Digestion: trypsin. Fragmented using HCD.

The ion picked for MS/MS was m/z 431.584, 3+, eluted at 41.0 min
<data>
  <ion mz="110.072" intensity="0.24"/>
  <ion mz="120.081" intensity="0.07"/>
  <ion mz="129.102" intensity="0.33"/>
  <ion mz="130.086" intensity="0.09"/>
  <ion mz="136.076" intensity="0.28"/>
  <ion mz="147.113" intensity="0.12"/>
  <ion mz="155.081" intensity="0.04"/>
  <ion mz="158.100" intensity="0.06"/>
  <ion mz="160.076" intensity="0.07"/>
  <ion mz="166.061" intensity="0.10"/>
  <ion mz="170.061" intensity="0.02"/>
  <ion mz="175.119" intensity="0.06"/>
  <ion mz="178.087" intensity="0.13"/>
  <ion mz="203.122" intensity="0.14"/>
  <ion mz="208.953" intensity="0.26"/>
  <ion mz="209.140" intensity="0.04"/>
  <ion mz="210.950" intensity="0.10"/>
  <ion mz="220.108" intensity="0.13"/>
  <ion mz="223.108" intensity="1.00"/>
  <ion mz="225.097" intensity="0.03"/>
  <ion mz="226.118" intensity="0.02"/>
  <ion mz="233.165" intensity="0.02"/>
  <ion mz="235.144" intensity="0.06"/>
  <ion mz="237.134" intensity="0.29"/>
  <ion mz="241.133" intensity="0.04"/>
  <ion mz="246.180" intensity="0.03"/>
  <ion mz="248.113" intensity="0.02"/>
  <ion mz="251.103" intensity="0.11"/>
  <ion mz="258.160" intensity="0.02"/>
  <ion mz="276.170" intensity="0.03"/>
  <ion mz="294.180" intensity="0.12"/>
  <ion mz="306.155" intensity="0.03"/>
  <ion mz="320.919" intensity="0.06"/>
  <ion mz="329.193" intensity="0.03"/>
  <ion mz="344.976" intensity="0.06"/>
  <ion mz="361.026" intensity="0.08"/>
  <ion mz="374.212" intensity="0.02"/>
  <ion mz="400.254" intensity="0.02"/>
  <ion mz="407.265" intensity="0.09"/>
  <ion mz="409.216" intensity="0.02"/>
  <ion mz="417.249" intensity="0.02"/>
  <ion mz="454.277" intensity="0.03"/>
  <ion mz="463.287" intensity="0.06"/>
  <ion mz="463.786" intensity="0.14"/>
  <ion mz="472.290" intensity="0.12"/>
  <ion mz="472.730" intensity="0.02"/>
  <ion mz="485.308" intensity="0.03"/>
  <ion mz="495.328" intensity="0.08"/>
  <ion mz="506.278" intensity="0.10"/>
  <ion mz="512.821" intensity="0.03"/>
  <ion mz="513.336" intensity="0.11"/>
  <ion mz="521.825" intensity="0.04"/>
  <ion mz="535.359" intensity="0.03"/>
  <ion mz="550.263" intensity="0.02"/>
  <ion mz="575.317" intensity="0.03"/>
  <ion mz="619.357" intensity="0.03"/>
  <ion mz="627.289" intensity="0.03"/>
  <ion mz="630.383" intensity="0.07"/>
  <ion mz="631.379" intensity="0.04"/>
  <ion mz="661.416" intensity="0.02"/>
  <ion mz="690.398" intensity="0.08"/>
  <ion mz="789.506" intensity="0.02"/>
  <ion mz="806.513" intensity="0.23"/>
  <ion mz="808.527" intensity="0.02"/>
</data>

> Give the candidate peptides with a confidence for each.
SYVHSALKIFK
Conf.: almost certain, 99%

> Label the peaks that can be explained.
y1+ (147.113) | y2+ (294.180) | y3+ (407.265) | y4+ (535.359) | y7+ (806.513) | y8++ (472.290) | y9++ (521.825) | b2+ (251.103) | y1-H2O+ (129.102) | y1-NH3+ (130.086) | y2-H2O+ (276.170) | y8-H2O++ (463.287) | y9-H2O++ (512.821) | b6-H2O+ (627.289) | a2+ (223.108) | internal VH-CO (209.140) | internal HS (225.097) | internal VH (237.134) | internal SALK (400.254) | imm(H) (110.072) | imm(F) (120.081) | imm(Y) (136.076)

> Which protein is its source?
Ubiquitin carboxyl-terminal hydrolase 8 (USP8, P40818), residues 35 to 45.

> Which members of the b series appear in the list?
b2.

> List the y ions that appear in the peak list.
y1, y2, y3, y4, y7, y8 and y9.

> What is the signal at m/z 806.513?
m/z 806.513: y7+, the last 7 residues (SALKIFK), charge 1+.